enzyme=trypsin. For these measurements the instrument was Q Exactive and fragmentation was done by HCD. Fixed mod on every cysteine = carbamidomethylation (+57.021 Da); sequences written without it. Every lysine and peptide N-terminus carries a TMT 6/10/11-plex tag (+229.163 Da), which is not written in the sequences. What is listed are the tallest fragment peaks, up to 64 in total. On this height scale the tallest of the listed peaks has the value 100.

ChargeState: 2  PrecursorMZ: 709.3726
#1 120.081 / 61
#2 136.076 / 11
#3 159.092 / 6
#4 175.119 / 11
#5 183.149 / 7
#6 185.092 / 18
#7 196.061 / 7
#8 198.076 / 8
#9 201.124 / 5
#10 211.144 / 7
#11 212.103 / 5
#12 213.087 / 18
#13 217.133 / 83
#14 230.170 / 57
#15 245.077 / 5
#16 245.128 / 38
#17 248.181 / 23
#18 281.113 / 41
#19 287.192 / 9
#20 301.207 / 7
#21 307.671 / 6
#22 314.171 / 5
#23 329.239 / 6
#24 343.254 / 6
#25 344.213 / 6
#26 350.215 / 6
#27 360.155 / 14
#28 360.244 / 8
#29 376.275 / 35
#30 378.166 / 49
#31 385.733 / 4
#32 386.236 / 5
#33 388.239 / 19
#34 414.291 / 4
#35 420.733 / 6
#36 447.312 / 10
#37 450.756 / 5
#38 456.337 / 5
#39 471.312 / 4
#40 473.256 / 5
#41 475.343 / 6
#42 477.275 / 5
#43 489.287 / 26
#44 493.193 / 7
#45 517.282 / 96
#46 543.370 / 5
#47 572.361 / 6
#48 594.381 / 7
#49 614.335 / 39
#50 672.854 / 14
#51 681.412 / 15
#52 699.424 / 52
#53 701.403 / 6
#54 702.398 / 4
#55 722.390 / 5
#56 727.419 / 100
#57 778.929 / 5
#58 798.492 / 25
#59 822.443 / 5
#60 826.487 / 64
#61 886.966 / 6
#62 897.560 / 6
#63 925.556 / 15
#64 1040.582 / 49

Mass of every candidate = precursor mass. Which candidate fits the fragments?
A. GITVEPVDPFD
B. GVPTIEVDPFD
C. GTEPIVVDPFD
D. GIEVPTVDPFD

GTEPIVVDPFD (C). The b and y ions that match come to 7 for A, 7 for B, 11 for C and 7 for D.

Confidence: 99%
Fragment ions:
120.08  immonium F
183.15  int. PI-CO
185.09  int. DP-CO
211.14  int. PI
213.09  int. DP
217.13  int. PF-CO
230.17  cleaved tag
245.13  int. PF
281.11  y2
287.19  b1
314.17  int. VVD
360.16  y3-H2O
360.24  a2
378.17  y3
388.24  b2
489.29  a3
493.19  y4
517.28  b3
614.34  b4
699.42  a5
727.42  b5
798.49  a6
826.49  b6
897.56  a7
925.56  b7
1040.58  b8